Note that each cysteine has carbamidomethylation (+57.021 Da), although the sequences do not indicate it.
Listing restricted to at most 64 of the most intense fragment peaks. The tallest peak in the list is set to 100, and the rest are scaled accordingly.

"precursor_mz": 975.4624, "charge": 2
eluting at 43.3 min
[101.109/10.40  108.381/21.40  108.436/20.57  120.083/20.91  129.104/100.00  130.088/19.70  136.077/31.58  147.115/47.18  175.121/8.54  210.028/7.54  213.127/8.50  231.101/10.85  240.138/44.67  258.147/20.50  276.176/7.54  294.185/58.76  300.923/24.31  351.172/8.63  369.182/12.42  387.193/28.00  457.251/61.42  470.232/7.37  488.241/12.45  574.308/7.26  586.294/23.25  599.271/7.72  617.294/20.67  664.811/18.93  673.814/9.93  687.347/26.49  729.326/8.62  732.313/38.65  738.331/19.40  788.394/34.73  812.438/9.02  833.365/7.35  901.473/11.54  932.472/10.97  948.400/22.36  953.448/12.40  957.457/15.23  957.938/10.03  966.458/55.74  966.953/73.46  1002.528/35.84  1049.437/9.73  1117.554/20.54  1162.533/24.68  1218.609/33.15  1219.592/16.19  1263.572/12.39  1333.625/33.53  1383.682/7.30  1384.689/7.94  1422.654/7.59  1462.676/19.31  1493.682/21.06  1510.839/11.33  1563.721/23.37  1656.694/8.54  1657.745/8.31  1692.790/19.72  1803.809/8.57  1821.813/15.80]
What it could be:
#1 KEETEDTDTLTTEYFK, secure
PTMs: none; Chemical formula: C84H128N18O35; Monoisotopic mass: 1948.8789 Da; Precursor mass error: +16.0 ppm; Share of listed intensity explained: 81%; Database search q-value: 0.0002; Residues the ladder does not order: none
Peaks accounted for:
[101.109/10.40(a1)  108.381/21.40(?)  108.436/20.57(?)  120.083/20.91(imm F)  129.104/100.00(y1-H2O)  130.088/19.70(y1-NH3)  136.077/31.58(imm Y)  147.115/47.18(y1)  175.121/8.54(?)  210.028/7.54(?)  213.127/8.50(?)  231.101/10.85(int ET)  240.138/44.67(b2-H2O)  258.147/20.50(b2)  276.176/7.54(y2-H2O)  294.185/58.76(y2)  300.923/24.31(?)  351.172/8.63(?)  369.182/12.42(b3-H2O)  387.193/28.00(b3)  457.251/61.42(y3)  470.232/7.37(b4-H2O)  488.241/12.45(b4)  574.308/7.26(?)  586.294/23.25(y4)  599.271/7.72(b5-H2O)  617.294/20.67(b5)  664.811/18.93(?)  673.814/9.93(b12-H2O++)  687.347/26.49(y5)  729.326/8.62(?)  732.313/38.65(b6)  738.331/19.40(b13-H2O++)  788.394/34.73(y6)  812.438/9.02(?)  833.365/7.35(b7)  901.473/11.54(y7)  932.472/10.97(?)  948.400/22.36(b8)  953.448/12.40(?)  957.457/15.23(?)  957.938/10.03(?)  966.458/55.74(parent-H2O++)  966.953/73.46(parent-NH3++)  1002.528/35.84(y8)  1049.437/9.73(b9)  1117.554/20.54(y9)  1162.533/24.68(b10)  1218.609/33.15(y10)  1219.592/16.19(?)  1263.572/12.39(b11)  1333.625/33.53(y11)  1383.682/7.30(?)  1384.689/7.94(?)  1422.654/7.59(?)  1462.676/19.31(y12)  1493.682/21.06(b13)  1510.839/11.33(?)  1563.721/23.37(y13)  1656.694/8.54(?)  1657.745/8.31(?)  1692.790/19.72(y14)  1803.809/8.57(b15)  1821.813/15.80(y15)]

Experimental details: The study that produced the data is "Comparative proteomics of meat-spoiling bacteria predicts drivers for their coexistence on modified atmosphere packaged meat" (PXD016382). Conditions of this sample: material: bacterial cells; medium: meat simulation medium; time: exponential growth phase. Digestion protease: trypsin. These are HCD spectra acquired on Q Exactive HF-X.